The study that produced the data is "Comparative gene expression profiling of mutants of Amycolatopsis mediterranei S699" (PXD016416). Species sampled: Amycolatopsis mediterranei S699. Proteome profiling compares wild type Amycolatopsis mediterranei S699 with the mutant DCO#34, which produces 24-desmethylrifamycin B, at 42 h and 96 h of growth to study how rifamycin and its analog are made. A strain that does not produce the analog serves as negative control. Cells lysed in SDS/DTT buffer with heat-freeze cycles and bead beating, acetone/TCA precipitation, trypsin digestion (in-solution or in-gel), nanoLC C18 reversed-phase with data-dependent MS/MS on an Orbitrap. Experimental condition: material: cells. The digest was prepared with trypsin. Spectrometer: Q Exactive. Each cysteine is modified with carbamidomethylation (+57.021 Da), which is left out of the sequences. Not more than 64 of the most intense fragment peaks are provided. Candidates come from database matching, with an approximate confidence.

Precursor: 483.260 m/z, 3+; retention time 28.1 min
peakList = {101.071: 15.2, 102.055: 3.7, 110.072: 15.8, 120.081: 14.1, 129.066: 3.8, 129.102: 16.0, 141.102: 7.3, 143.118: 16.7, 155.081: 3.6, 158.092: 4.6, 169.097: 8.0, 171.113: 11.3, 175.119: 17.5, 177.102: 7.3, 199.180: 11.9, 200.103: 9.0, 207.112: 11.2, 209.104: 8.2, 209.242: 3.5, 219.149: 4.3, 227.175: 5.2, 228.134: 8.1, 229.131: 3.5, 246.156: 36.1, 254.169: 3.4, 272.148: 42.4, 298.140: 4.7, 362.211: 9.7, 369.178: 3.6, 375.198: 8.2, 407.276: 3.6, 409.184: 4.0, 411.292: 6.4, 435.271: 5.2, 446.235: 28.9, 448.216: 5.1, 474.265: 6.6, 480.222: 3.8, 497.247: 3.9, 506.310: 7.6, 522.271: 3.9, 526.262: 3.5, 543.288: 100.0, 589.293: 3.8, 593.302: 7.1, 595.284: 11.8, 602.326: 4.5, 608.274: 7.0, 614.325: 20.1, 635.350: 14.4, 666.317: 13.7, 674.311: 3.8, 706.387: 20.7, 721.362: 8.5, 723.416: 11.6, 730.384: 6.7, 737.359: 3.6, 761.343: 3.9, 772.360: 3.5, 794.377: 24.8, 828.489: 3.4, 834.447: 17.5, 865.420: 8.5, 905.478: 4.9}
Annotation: 175.12 is y1 +R; 246.16 is y2 +A; 375.20 is y3 +E; 446.24 is y4 +A; 543.29 is y5 +P; 272.15 is y5(2+); 614.33 is y6 +A; 227.18 is b2 +LL; 435.27 is b4 +AH; 506.31 is b5 +A; 635.35 is b6 +E; 706.39 is b7 +A; 834.45 is b8 +Q; 905.48 is b9 +A; 158.09 is y1-NH3; 229.13 is y2-NH3; 526.26 is y5-NH3; 593.30 is b12-NH3(2+); 199.18 is a2; 407.28 is a4; 141.10 is internal AP-CO; 169.10 is internal AP; 200.10 is internal AQ; 209.10 is internal AH; 298.14 is internal PAE; 369.18 is internal APAE; 409.18 is internal AHAE; 101.07 is imm Q; 102.06 is imm E; 110.07 is imm H
Sequences that fit: {"LLAHAEAQAPAEAR": "99%"}
Mods: none
Molecular formula: C62H102N20O20
Theoretical neutral mass: 1446.7579 Da
Protein match: tRNA (Guanine-N1-)-methyltransferase/acyltransferase (RAM_04140, A0A9R0NRJ1)
Taxon: Amycolatopsis mediterranei